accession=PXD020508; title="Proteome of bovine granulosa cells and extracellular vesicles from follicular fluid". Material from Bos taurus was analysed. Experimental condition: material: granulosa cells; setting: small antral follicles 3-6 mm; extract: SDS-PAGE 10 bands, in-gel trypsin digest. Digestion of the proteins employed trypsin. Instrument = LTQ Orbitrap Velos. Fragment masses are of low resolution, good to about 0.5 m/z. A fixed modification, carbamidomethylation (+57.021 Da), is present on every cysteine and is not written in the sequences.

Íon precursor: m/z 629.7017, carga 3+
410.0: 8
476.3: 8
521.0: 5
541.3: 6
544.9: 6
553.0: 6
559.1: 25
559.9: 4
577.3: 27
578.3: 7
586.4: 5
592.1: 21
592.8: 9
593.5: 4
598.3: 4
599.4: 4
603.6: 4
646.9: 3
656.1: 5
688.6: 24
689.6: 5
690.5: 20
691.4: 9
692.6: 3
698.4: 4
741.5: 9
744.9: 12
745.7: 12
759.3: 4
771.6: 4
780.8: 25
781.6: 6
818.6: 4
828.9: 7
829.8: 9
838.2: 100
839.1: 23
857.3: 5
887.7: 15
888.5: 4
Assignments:
| m/z | ion |
|---|---|
| 476.3 | y4 |
| 577.3 | y5 |
| 690.5 | y6 |
| 818.6 | y7 |
| 410.0 | y7++ |
| 688.6 | y12++ |
| 744.9 | y13++ |
| 780.8 | y14++ |
| 838.2 | y15++ |
| 887.7 | y16++ |
| 592.1 | y16+++ |
| 599.4 | b11++ |
| 656.1 | b12++ |
| 578.3 | y5 13C |
| 691.4 | y6 13C |
Possible identities:
- IVDALKSQVDKLTLTSR (almost certain)
Modifications: none
Chemical formula: C82H147N23O27
Share of listed intensity explained: 62%
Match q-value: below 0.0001
Precursor neutral mass: 1886.083 Da